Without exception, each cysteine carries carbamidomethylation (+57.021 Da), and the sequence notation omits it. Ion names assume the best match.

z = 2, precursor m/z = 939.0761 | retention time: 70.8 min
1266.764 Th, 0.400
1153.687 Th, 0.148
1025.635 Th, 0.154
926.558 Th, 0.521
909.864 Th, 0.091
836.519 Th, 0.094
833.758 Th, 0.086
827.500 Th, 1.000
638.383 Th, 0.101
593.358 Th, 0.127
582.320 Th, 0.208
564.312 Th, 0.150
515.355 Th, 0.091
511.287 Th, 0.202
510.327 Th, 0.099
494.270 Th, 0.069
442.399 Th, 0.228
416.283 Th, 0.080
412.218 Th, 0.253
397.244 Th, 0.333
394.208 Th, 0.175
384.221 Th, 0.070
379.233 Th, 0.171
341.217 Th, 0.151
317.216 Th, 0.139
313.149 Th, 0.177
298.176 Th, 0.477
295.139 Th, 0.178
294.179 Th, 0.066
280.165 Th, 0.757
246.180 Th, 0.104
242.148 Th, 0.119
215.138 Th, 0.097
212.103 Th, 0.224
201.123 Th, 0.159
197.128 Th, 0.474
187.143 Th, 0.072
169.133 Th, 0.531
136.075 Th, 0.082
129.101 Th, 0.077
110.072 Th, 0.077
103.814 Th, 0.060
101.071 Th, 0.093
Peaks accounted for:
  246.180 y2
  317.216 y3
  416.283 y4
  515.355 y5
  827.500 y8
  926.558 y9
  1025.635 y10
  1153.687 y11
  1266.764 y12
  215.138 b2
  129.101 y1-H2O
  197.128 b2-H2O
  294.179 b3-H2O
  593.358 b6-H2O
  187.143 a2
  280.165 TPV-H2O internal
  295.139 PNT-H2O internal
  298.176 TPV internal
  313.149 PNT internal
  341.217 VLQ internal
  397.244 PVTV internal
  412.218 VPNT internal
  510.327 PVTVL internal
  511.287 PNTVV internal
  582.320 PNTVVA internal
  638.383 PVTVLQ internal
  101.071 imm Q
Candidate: LTPVTVLQVVPNTVVAVK
Confidence: very high
Not ruled out: n/a
Elemental formula: C87H153N21O24
Theoretical neutral mass: 1876.1397 Da
Precursor error: -1.1 ppm
Matched intensity: 73%
Cleavages seen: 10 of 17
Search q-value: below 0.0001
Protein match: Large ribosomal subunit protein uL3 (rplC, A0AA87NT12)
Position in protein: 21-38

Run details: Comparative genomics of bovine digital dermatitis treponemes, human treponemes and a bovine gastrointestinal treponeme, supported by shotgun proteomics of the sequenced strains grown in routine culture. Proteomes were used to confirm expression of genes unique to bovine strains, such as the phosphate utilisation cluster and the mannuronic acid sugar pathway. The sample: material: cell pellet. Protease for the digest: trypsin. Mass spectrometer used: Q Exactive.